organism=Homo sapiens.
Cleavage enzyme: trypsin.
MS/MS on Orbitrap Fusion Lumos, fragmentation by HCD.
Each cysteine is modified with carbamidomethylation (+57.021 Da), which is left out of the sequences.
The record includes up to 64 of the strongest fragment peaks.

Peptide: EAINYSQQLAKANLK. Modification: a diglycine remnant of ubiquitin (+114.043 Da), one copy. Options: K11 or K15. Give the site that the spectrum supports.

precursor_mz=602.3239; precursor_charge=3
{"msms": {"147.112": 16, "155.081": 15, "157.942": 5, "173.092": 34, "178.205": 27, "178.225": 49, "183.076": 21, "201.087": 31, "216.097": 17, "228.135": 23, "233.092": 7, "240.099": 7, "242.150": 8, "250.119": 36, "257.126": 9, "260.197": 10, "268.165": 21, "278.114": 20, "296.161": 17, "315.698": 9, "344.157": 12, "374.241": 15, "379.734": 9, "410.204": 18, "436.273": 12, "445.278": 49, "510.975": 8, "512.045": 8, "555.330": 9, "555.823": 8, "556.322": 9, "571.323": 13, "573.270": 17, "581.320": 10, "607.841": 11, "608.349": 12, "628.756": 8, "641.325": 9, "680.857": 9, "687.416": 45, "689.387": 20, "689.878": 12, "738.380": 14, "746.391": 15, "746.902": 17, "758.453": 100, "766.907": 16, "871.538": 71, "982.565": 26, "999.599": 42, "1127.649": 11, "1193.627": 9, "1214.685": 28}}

The signal assigned to y1 at 147.112, y2 at 260.197 and y4 at 445.278 is compatible with K11 and not with K15. So it is K11: EAINYSQQLAK[GG]ANLK.

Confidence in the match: high
Peak annotations: {"147.112": "y1", "260.197": "y2", "374.241": "y3", "445.278": "y4", "687.416": "y5", "758.453": "y6", "379.734": "y6 2+", "871.538": "y7", "436.273": "y7 2+", "999.599": "y8", "1127.649": "y9", "1214.685": "y10", "607.841": "y10 2+", "689.387": "y11 2+", "746.391": "y12 2+", "201.087": "b2", "680.857": "b11 2+", "982.565": "y8-NH3", "555.823": "y9-NH3 2+", "183.076": "b2-H2O", "296.161": "b3-H2O", "410.204": "b4-H2O", "573.270": "b5-H2O", "173.092": "a2", "216.097": "int(SQ)", "228.135": "int(IN)", "242.150": "int(QL)", "250.119": "int(NY-CO)", "257.126": "int(QQ)", "278.114": "int(NY)", "344.157": "int(SQQ)", "556.322": "y9-NH3 2+ 13C"}